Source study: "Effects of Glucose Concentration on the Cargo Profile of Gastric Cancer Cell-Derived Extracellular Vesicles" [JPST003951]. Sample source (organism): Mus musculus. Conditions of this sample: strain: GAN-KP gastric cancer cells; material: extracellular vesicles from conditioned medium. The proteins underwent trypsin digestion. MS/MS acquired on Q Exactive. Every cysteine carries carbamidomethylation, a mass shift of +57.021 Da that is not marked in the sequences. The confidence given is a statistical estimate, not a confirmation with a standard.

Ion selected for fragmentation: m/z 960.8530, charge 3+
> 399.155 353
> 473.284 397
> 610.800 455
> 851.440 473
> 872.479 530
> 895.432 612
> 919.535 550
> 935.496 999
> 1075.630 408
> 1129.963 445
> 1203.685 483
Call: CLNTYDLVALGVGSTLGAGVYVLAGAVAR
Assignment confidence: low
Measured neutral mass: 2879.537 Da
Peak identities: y5 (473.284); y9 (919.535); y11 (1075.630); y13 (1203.685)